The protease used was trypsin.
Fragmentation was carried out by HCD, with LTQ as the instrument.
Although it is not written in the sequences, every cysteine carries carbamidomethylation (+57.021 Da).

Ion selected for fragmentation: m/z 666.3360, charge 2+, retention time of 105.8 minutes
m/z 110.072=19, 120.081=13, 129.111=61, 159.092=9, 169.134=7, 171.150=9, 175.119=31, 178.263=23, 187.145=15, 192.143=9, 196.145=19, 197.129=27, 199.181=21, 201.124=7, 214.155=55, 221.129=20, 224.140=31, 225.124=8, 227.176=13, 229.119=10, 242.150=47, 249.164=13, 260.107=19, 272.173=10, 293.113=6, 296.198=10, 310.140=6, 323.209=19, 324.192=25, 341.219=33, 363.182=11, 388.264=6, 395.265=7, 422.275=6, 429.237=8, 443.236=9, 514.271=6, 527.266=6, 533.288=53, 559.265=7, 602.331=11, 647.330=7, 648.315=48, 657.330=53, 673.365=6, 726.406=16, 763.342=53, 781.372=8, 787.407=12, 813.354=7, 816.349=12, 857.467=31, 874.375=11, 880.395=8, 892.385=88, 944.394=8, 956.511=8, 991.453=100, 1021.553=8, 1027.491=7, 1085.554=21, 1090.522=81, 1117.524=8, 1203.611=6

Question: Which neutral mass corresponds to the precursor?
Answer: Multiplying (m/z − 1.00728) by 2 gives a neutral mass of 1330.657 Da.

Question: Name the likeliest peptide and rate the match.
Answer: QLVVEDN[+0.9840]GIGMR - very strong

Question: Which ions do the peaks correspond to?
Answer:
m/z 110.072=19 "n/a", 120.081=13 "n/a", 129.111=61 "n/a", 159.092=9 "n/a", 169.134=7 "n/a", 171.150=9 "n/a", 175.119=31 "y1", 178.263=23 "n/a", 187.145=15 "n/a", 192.143=9 "n/a", 196.145=19 "n/a", 197.129=27 "n/a", 199.181=21 "n/a", 201.124=7 "internal VE-CO", 214.155=55 "a2", 221.129=20 "n/a", 224.140=31 "b2-H2O", 225.124=8 "b2-NH3", 227.176=13 "n/a", 229.119=10 "internal VE", 242.150=47 "b2", 249.164=13 "n/a", 260.107=19 "n/a", 272.173=10 "n/a", 293.113=6 "n/a", 296.198=10 "n/a", 310.140=6 "n/a", 323.209=19 "b3-H2O", 324.192=25 "b3-NH3", 341.219=33 "b3", 363.182=11 "y3", 388.264=6 "n/a", 395.265=7 "n/a", 422.275=6 "b4-H2O", 429.237=8 "n/a", 443.236=9 "n/a", 514.271=6 "n/a", 527.266=6 "n/a", 533.288=53 "y5", 559.265=7 "n/a", 602.331=11 "n/a", 647.330=7 "n/a", 648.315=48 "y6", 657.330=53 "precursor-H2O²⁺", 673.365=6 "n/a", 726.406=16 "n/a", 763.342=53 "y7", 781.372=8 "b7-H2O", 787.407=12 "n/a", 813.354=7 "n/a", 816.349=12 "n/a", 857.467=31 "n/a", 874.375=11 "y8-H2O", 880.395=8 "n/a", 892.385=88 "y8", 944.394=8 "n/a", 956.511=8 "n/a", 991.453=100 "y9", 1021.553=8 "n/a", 1027.491=7 "n/a", 1085.554=21 "n/a", 1090.522=81 "y10", 1117.524=8 "n/a", 1203.611=6 "y11"

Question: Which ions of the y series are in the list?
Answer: y1, y3, y5, y6, y7, y8, y9, y10 and y11.